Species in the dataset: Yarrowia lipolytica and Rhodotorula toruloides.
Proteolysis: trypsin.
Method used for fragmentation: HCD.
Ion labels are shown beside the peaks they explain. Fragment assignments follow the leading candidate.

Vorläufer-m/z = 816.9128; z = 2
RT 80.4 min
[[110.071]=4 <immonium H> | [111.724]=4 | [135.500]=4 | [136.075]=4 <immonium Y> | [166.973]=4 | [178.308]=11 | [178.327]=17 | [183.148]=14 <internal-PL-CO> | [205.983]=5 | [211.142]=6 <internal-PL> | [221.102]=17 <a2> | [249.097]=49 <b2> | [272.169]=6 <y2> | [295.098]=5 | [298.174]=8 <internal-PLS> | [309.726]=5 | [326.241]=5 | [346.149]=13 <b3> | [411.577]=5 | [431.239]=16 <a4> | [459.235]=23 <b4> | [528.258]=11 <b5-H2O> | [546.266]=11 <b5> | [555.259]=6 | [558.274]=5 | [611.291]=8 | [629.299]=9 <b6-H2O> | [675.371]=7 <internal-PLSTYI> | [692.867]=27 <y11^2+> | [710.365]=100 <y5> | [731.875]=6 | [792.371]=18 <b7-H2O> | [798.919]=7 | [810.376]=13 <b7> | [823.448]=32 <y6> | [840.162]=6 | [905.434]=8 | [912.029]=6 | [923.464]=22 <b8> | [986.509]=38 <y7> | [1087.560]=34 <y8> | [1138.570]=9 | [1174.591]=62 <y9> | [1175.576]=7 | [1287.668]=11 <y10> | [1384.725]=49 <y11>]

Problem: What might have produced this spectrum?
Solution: [Gln->pyro-Glu]-QHPLSTYIPLC[Nethylmaleimide]PR
Estimated probability: 99%

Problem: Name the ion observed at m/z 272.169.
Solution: Identity of m/z 272.169: y2 - the last 2 residues (PR), charge 1+.

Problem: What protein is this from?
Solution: Succinate dehydrogenase assembly factor 3 (FGENESH: predicted gene_15.130, A0A0K3CPS8, Rhodotorula toruloides), residues 240 to 252; the same sequence is also encoded elsewhere (other genes: 2).

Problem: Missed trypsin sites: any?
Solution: No missed cleavages.